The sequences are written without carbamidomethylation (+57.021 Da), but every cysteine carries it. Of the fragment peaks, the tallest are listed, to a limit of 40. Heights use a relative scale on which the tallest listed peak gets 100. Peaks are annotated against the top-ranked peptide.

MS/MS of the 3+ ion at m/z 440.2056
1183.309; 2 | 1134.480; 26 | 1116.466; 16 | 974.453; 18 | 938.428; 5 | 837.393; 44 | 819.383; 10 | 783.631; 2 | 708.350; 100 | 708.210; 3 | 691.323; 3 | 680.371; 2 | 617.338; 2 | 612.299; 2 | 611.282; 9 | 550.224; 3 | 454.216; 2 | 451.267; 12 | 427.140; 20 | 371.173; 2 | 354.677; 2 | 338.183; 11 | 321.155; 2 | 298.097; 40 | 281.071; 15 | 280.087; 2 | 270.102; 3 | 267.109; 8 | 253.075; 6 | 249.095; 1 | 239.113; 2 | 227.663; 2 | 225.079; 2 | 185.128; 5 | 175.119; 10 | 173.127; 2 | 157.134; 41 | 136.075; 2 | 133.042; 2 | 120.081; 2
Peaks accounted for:
ion	m/z
immonium C(cam)	133.04
immonium Y	136.08
a2	157.13
y1	175.12
b2	185.13
internal HE-CO	239.11
internal HE	267.11
internal CH-CO	270.10
internal CH	298.10
y2-NH3	321.16
y2	338.18
y5^2	354.68
internal PCI	371.17
internal CHE	427.14
y3	451.27
y5-NH3	691.32
y5	708.35
y6-H2O	819.38
y6	837.39
y7	974.45
y8-H2O	1116.47
y8	1134.48
Likeliest peptide: AICHEPCIYR
How sure: 0.99
Alternative assignments: none
PTMs: only the fixed ones | Elemental formula: C56H87N17O16S2 | Cleavages seen: 7 of 9 | Organism: Trichoplusia ni | Observed mass: 1317.595 Da | Residues the ladder does not order: A1-I2, P6-C7

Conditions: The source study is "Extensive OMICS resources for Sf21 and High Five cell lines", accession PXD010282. Organisms in this study: Spodoptera frugiperda and Trichoplusia ni. Conditions of this sample: strain: High Five; material: cells; extract: tryptic peptides, high pH reversed-phase prefractionated; method: MaxQuant Andromeda peak list, HCD FTMS. Proteolytic enzyme: trypsin. The peak lists were processed by MaxQuant, which moves fragments of known charge to their 1+ m/z.